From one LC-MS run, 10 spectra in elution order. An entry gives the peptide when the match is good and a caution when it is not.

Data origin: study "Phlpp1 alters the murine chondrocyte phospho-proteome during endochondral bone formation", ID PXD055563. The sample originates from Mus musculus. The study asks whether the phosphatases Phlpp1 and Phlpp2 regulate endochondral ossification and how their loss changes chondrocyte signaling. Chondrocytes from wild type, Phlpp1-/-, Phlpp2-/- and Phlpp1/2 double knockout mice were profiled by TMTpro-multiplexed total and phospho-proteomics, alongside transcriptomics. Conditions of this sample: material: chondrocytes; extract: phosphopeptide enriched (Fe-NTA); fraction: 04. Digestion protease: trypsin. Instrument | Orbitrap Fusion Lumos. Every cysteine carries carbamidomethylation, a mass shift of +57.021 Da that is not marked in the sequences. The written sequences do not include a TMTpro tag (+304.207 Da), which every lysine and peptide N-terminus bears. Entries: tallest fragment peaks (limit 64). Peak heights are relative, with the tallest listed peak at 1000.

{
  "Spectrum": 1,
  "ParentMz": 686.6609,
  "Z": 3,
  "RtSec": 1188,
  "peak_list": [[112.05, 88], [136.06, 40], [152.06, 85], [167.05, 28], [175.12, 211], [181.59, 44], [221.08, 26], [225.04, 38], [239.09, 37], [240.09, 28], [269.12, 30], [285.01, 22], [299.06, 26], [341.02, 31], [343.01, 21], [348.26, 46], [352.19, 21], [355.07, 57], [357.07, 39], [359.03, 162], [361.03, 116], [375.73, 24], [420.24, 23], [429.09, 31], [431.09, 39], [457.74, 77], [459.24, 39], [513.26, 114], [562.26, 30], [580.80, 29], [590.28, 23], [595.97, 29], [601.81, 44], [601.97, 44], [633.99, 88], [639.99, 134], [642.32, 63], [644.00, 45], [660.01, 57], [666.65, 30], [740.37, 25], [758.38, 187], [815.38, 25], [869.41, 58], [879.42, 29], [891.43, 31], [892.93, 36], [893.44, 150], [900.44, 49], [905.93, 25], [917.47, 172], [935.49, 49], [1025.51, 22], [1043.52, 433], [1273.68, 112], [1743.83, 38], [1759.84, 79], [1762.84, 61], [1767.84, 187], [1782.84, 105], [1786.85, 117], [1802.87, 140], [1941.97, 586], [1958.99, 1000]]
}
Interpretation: QGRS[Phospho]SDERPVSGQDR
Reliability: 0.55
Next best: QGRSS[Phospho]DERPVSGQDR, 0.35
Precursor neutral mass: 2056.961 Da
Identified fragments (best match): 175.12 y1, 562.26 y5, 758.38 y7, 457.74 y8^2, 1043.52 y9, 740.37 y7-18, 1025.51 y9-18, 513.26 y9-18^2, 917.47 b6-98, 459.24 b6-98^2, 601.81 b8-98^2, 893.44 b14-98^2

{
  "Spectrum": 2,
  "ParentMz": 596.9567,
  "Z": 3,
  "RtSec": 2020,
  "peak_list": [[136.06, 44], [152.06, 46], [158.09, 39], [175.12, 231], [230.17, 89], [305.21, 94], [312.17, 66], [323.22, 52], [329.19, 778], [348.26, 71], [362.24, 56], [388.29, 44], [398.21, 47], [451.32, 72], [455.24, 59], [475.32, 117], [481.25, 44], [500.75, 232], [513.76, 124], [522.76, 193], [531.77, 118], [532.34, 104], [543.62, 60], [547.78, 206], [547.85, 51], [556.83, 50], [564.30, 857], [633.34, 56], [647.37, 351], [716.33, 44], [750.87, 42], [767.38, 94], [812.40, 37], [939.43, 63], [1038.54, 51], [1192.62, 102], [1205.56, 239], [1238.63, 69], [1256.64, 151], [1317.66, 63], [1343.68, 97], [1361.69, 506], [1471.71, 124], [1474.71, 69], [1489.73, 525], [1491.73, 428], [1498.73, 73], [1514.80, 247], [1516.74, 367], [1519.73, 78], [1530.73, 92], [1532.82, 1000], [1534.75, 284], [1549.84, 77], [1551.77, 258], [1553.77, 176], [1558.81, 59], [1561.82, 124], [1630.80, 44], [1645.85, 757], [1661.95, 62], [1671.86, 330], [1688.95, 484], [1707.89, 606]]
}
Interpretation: GLGDQSSSRTS[Phospho]PGR
Reliability: 0.90
Molecular formula: C62[13C]7H119N22[15N]2O29P | Cleavages seen: 7 of 13 | Precursor neutral mass: 1787.848 Da
Identified fragments: 175.12 y1, 329.19 y3, 362.24 b1, 475.32 b2, 532.34 b3, 647.37 b4, 1192.62 b9, 158.09 y1-17, 312.17 y3-17, 398.21 y4-98, 522.76 y10-98^2, 564.30 precursor-98^3, 305.21 intact tag

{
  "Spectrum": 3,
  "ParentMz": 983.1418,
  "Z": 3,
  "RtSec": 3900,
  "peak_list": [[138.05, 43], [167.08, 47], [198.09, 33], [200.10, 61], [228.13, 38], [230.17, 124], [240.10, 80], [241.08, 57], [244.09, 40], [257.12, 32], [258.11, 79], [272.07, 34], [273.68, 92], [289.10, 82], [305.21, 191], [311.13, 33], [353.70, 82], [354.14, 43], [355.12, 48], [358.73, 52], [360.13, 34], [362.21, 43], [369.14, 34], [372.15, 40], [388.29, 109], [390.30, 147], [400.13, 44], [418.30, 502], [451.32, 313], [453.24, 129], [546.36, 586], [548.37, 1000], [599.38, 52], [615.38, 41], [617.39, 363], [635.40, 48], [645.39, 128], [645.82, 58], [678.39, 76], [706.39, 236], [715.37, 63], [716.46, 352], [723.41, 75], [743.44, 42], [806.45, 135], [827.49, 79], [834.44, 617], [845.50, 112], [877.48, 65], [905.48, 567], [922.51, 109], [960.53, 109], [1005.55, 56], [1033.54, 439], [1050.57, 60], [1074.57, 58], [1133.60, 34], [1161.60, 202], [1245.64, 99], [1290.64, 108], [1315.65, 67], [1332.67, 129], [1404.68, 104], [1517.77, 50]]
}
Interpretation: IQCQAQQENLSGNNDEVS[Phospho]PK
Reliability: 0.99
Molecular formula: C106[13C]14H198N31[15N]4O46PS | Cleavages seen: 13 of 19 | Precursor neutral mass: 2946.404 Da
Identified fragments: 451.32 y1, 548.37 y2, 715.37 y3, 418.30 b1, 546.36 b2, 706.39 b3, 834.44 b4, 905.48 b5, 1033.54 b6, 1161.60 b7, 1290.64 b8, 1404.68 b9, 1517.77 b10, 617.39 y3-98, 716.46 y4-98, 358.73 y4-98^2, 845.50 y5-98, 960.53 y6-98, 1074.57 y7-98, 1245.64 y9-98, 1332.67 y10-98, 390.30 a1, 678.39 a3, 806.45 a4, 877.48 a5, 1005.55 a6, 1133.60 a7, 200.10 internal-QA, 228.13 internal-NL, 240.10 internal-QE-18, 244.09 internal-EN, 257.12 internal-QQ, 258.11 internal-QE, 289.10 internal-QC, 354.14 internal-QEN-18, 360.13 internal-CQA, 372.15 internal-QEN, 305.21 intact tag

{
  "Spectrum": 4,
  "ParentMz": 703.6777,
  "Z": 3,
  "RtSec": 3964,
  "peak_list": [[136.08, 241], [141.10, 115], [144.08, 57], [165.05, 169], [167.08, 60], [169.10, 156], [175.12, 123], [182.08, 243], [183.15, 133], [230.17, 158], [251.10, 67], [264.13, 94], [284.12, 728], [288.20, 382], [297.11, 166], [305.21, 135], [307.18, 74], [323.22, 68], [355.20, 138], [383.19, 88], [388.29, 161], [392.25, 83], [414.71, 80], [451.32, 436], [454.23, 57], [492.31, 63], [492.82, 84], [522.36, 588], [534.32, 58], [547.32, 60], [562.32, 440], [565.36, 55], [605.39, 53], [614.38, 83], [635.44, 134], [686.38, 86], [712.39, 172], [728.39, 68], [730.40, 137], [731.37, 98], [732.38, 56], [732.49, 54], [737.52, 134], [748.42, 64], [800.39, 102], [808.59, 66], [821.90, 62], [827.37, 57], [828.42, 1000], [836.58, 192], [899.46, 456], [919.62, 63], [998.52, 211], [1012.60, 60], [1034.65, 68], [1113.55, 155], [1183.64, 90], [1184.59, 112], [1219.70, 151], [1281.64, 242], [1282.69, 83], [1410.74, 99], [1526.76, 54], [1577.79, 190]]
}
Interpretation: STS[Phospho]PAPADVAPAQEDLR
Reliability: 0.80
Next best: ST[Phospho]SPAPADVAPAQEDLR, 0.15
Precursor neutral mass: 2108.011 Da
Identified fragments (best match): 175.12 y1, 288.20 y2, 731.37 y6, 828.42 y7, 414.71 y7^2, 899.46 y8, 998.52 y9, 1113.55 y10, 1184.59 y11, 1281.64 y12, 392.25 b1, 562.32 b3-98, 730.40 b5-98, 284.12 internal-PAD, 383.19 internal-PADV, 454.23 internal-PADVA, 305.21 intact tag

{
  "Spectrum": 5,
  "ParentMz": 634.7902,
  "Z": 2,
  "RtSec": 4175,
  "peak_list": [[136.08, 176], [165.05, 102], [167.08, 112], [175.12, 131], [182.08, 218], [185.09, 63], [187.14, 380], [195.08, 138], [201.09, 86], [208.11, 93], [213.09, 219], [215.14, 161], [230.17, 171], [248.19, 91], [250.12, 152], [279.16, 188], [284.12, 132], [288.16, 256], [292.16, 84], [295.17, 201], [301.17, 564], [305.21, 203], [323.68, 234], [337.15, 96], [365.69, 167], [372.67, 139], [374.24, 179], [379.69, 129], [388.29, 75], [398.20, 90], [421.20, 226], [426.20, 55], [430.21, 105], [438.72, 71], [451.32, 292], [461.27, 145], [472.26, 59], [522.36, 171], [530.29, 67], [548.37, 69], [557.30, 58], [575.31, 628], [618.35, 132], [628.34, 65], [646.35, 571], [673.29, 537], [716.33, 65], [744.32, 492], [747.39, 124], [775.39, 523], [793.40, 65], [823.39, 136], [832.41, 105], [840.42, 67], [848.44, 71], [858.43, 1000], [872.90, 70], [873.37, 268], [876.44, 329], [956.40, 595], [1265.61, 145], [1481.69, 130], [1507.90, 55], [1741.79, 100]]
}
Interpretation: S[Phospho]SNAETLY
Reliability: 0.80
Next best: SS[Phospho]NAETLY, 0.20
Precursor neutral mass: 1267.566 Da
Identified fragments (best match): 182.08 y1, 295.17 y2, 673.29 b3, 744.32 b4, 873.37 b5, 461.27 b2-98, 575.31 b3-98, 646.35 b4-98, 775.39 b5-98, 876.44 b6-98, 956.40 b6-18, 716.33 a4, 136.08 Imm-Y, 305.21 intact tag

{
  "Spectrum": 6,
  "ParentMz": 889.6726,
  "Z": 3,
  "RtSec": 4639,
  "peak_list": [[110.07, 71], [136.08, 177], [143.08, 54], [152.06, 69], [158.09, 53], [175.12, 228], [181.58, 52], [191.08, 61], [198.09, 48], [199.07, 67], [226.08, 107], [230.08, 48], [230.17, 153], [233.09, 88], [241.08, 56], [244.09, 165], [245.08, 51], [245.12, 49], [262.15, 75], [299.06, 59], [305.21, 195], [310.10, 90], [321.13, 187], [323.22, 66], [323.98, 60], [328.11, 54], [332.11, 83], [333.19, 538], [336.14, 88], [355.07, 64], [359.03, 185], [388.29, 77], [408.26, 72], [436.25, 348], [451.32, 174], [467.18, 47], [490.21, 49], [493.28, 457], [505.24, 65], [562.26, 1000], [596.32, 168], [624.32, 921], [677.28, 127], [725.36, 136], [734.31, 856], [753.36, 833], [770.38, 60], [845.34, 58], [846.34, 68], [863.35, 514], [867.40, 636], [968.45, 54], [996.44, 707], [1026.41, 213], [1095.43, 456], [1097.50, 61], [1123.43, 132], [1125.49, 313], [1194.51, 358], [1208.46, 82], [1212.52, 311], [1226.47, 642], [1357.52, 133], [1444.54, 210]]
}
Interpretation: MGMENEESMMS[Phospho]YEGDGGDASR
Reliability: 0.99
Molecular formula: C95[13C]7H161N26[15N]2O45PS4 | Cleavages seen: 17 of 20 | Precursor neutral mass: 2665.996 Da
Identified fragments: 175.12 y1, 262.15 y2, 333.19 y3, 505.24 y5, 562.26 y6, 677.28 y7, 734.31 y8, 863.35 y9, 1026.41 y10, 436.25 b1, 493.28 b2, 624.32 b3, 753.36 b4, 867.40 b5, 996.44 b6, 1125.49 b7, 1212.52 b8, 158.09 y1-17, 245.12 y2-17, 845.34 y9-18, 1095.43 y11-98, 1226.47 y12-98, 1357.52 y13-98, 1444.54 y14-98, 1194.51 b8-18, 408.26 a1, 596.32 a3, 725.36 a4, 968.45 a6, 1097.50 a7, 226.08 internal-EN-18, 230.08 internal-GDG, 244.09 internal-EN, 136.08 Imm-Y, 305.21 intact tag

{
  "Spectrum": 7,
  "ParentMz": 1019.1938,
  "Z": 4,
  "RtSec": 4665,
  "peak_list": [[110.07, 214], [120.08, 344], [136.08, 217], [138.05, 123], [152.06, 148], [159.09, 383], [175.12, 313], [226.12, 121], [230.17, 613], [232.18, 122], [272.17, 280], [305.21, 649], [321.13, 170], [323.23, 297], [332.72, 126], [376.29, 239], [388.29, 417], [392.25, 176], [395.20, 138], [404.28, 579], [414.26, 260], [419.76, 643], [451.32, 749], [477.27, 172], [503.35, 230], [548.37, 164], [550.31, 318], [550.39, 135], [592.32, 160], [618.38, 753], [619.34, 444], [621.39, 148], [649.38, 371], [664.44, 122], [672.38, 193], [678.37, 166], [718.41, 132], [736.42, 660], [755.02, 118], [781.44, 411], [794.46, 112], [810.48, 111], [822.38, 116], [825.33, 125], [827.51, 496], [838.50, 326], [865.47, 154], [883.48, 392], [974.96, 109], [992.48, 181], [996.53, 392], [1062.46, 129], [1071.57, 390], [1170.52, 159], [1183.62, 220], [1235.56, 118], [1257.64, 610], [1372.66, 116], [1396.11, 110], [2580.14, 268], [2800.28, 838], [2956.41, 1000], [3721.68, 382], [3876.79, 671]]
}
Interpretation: STGVSFWT[Phospho]QDS[Phospho]DENEQERQSDTEDGSSKR
Reliability: 0.40
Next best: STGVSFWTQDS[Phospho]DENEQERQS[Phospho]DTEDGSSKR, 0.25; STGVSFWT[Phospho]QDSDENEQERQS[Phospho]DTEDGSSKR, 0.25
Precursor neutral mass: 4072.746 Da
Identified fragments (best match): 175.12 y1, 838.50 y5, 419.76 y5^2, 477.27 y6^2, 1183.62 y8, 592.32 y8^2, 392.25 b1, 550.31 b3, 649.38 b4, 736.42 b5, 883.48 b6, 718.41 b5-18, 865.47 b6-18, 621.39 a4, 120.08 Imm-F, 159.09 Imm-W, 305.21 intact tag

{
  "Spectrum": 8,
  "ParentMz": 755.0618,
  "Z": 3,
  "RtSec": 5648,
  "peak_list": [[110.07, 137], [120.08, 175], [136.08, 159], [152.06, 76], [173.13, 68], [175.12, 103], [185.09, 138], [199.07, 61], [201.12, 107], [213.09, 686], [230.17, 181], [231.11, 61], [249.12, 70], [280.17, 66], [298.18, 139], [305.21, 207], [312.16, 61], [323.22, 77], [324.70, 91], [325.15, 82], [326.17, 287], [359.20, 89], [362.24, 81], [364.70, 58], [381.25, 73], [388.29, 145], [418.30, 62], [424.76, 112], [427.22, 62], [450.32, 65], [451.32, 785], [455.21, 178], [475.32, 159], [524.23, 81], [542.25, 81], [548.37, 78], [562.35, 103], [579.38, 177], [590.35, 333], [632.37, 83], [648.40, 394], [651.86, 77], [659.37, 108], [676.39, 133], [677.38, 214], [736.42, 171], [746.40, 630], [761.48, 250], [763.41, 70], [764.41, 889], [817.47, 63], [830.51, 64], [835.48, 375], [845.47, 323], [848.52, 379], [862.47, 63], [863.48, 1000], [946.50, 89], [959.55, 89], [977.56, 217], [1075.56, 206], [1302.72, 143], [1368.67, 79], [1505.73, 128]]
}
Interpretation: GIDSSVPDIESLS[Phospho]QK
Reliability: 0.99
Molecular formula: C82[13C]14H162N19[15N]4O36P | Cleavages seen: 10 of 14 | Precursor neutral mass: 2262.164 Da
Identified fragments: 451.32 y1, 579.38 y2, 946.50 y5, 362.24 b1, 475.32 b2, 590.35 b3, 677.38 b4, 764.41 b5, 863.48 b6, 1075.56 b8, 648.40 y3-98, 324.70 y3-98^2, 761.48 y4-98, 381.25 y4-98^2, 848.52 y5-98, 424.76 y5-98^2, 977.56 y6-98, 1302.72 y9-98, 651.86 y9-98^2, 659.37 b4-18, 746.40 b5-18, 845.47 b6-18, 562.35 a3, 736.42 a5, 835.48 a6, 173.13 internal-SL-28, 185.09 internal-PD-28, 201.12 internal-SL, 213.09 internal-PD, 312.16 internal-VPD, 326.17 internal-PDI, 455.21 internal-PDIE, 542.25 internal-PDIES, 305.21 intact tag

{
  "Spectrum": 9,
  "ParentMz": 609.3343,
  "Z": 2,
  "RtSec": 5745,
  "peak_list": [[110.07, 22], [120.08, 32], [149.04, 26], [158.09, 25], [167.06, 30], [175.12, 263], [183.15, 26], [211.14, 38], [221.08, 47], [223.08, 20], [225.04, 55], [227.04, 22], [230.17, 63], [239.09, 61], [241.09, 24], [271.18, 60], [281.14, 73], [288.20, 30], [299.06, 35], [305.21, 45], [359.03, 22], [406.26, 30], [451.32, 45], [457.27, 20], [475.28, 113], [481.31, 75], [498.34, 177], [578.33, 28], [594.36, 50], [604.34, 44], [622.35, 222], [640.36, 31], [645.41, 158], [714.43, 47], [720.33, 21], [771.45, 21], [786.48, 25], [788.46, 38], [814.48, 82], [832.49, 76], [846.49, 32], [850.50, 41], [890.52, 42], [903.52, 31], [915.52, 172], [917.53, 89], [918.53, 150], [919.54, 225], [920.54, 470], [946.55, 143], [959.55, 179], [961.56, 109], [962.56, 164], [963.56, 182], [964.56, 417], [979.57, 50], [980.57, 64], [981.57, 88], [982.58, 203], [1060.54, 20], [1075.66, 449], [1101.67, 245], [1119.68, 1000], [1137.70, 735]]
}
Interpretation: TS[Phospho]FPLIR
Reliability: 0.99
Molecular formula: C47[13C]7H90N11[15N]2O16P | Cleavages seen: 5 of 6 | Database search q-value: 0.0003 | Precursor neutral mass: 1216.654 Da
Identified fragments: 175.12 y1, 288.20 y2, 498.34 y4, 645.41 y5, 406.26 b1, 720.33 b3, 158.09 y1-17, 271.18 y2-17, 481.31 y4-17, 714.43 y6-98, 475.28 b2-98, 622.35 b3-98, 832.49 b5-98, 120.08 Imm-F, 305.21 intact tag

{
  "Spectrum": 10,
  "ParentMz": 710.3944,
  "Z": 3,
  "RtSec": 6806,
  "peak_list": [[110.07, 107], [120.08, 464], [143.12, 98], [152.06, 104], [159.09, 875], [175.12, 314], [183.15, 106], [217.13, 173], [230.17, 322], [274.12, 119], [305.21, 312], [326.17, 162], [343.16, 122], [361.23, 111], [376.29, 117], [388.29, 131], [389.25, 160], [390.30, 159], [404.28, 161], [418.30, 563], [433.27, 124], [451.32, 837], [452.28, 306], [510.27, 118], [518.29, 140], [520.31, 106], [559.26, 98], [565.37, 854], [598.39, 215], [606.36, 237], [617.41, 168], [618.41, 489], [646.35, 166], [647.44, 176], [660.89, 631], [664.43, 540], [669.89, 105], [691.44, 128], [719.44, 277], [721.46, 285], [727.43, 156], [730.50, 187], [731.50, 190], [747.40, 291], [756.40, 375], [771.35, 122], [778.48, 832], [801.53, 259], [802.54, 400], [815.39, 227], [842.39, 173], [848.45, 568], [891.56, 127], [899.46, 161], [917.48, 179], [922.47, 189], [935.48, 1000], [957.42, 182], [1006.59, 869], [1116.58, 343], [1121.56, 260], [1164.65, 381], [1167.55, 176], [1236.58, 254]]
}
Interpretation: LSLLALPPPS[Phospho]PTTQGPR
Reliability: 0.98
Molecular formula: C87[13C]7H159N22[15N]2O29P | Cleavages seen: 7 of 16 | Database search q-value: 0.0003 | Precursor neutral mass: 2128.161 Da
Identified fragments: 175.12 y1, 756.40 y7, 559.26 y10^2, 418.30 b1, 618.41 b3, 731.50 b4, 802.54 b5, 922.47 y9-98, 510.27 y10-98^2, 1116.58 y11-98, 390.30 a1, 305.21 intact tag